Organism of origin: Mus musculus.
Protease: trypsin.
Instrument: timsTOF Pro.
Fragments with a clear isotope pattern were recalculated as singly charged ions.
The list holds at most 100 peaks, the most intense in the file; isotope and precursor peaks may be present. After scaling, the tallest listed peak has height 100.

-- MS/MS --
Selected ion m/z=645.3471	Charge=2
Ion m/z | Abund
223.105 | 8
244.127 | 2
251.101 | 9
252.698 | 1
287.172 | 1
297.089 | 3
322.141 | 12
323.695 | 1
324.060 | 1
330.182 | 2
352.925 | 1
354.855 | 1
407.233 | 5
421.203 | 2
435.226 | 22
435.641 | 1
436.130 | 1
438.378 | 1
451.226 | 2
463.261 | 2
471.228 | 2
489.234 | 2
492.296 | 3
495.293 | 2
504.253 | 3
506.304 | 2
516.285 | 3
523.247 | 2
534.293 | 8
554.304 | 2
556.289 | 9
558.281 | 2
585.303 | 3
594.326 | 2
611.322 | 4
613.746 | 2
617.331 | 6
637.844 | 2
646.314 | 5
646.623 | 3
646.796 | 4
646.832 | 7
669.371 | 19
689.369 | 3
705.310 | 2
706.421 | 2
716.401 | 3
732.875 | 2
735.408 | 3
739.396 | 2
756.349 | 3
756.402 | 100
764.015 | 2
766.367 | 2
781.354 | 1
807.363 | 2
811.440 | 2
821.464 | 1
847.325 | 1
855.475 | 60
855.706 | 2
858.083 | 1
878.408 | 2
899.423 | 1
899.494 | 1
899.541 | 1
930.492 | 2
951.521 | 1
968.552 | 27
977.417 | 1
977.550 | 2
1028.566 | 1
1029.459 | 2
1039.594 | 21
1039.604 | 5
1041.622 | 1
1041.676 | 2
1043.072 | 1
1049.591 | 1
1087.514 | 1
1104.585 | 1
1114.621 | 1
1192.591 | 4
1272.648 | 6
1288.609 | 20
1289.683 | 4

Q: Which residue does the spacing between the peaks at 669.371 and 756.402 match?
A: Gap: 87.031 | Match: serine (S) | Residue mass: 87.032

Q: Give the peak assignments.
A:
mz,ion
556.289,y4
669.371,y5 +L
756.402,y6 +S
855.475,y7 +V
968.552,y8 +L
1039.594,y9 +A
251.101,b2 +SY
322.141,b3 +A
435.226,b4 +L
534.293,b5 +V
951.521,y8-NH3
516.285,b5-H2O
716.401,b7-H2O
223.105,a2
1289.683,precursor

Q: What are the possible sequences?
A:
1. SYALVSLSFFR - 0.99

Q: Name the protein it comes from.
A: Insulin receptor (Insr, P15208), residues 400 to 410.

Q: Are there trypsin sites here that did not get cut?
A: No site was missed.

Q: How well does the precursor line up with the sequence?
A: The computed m/z is 645.3481; the error is therefore -1.5 ppm.

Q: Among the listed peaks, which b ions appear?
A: b2, b3, b4 and b5.